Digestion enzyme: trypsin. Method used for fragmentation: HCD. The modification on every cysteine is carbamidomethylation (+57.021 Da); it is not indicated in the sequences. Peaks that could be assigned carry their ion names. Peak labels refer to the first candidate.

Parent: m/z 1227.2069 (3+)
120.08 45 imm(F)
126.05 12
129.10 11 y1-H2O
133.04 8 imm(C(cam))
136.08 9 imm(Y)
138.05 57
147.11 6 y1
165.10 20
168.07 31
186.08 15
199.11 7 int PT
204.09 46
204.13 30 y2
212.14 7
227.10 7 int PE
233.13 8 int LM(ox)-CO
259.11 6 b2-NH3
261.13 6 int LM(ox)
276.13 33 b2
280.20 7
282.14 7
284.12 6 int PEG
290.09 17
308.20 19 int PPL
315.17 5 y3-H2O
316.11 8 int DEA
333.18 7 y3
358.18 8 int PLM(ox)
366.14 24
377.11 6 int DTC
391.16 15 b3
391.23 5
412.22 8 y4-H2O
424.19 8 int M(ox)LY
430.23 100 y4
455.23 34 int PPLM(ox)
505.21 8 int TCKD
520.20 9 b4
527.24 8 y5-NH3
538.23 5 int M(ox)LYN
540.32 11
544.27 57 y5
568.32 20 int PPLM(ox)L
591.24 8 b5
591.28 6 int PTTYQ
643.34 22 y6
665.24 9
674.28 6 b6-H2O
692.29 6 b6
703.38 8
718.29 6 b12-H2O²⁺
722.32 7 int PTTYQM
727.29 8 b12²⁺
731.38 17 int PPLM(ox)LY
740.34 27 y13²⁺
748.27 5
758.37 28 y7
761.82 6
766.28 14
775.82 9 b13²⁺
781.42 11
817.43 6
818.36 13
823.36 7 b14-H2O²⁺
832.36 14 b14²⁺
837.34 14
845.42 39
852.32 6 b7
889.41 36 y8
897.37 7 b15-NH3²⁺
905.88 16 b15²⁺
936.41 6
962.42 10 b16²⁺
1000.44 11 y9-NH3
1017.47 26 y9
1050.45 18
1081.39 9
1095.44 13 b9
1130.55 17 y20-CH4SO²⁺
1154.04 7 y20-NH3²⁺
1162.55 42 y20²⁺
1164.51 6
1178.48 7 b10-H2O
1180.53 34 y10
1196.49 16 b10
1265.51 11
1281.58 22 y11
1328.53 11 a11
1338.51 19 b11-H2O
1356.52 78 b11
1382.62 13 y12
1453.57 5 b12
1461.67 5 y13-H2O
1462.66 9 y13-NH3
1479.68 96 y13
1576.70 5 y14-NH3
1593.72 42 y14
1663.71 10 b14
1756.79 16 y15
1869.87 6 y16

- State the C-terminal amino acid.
  That is lysine (K).

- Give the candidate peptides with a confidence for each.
  FQDEATCKDTCPPLM(ox)LYNPTTYQMDVNPEGK
Confidence: 0.99
Also possible: none

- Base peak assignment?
  m/z 430.23 is labelled y4, which refers to the last 4 residues (PEGK), charge 1+.